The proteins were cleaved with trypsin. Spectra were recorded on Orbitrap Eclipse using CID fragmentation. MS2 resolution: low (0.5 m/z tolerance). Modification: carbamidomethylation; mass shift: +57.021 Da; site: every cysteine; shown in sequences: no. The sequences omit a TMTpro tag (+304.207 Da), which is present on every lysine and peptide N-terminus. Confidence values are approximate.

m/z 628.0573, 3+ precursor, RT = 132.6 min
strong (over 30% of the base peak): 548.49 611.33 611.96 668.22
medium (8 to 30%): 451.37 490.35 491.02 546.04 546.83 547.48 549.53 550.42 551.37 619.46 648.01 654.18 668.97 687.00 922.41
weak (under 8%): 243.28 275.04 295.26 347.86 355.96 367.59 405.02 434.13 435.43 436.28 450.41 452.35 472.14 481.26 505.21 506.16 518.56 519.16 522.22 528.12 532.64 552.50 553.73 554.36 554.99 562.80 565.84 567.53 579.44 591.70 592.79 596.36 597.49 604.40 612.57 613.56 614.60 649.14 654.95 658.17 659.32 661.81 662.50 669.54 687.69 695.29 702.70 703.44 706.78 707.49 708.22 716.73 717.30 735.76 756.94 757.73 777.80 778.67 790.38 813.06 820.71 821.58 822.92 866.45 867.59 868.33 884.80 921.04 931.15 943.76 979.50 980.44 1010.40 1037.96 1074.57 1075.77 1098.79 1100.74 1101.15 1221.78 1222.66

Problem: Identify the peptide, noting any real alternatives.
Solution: DAVLYLLEIPK, probability 99%

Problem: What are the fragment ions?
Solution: y2+ at 548.49, b9++ at 668.22, b8++ at 611.33, y2+ M+1 at 549.53, b7++ at 546.83, y1+ at 451.37, b6++ at 490.35, b6+ at 979.50, b10++ at 716.73, b4+ at 703.44, b10-H2O++ at 707.49, b5+ at 866.45

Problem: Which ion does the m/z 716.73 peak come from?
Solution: The ion b10++ gives the peak at m/z 716.73; it corresponds to the first 10 residues (DAVLYLLEIP), charge 2+.

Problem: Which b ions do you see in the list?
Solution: b4, b5, b6, b7, b8, b9 and b10.

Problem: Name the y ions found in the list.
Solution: y1 and y2.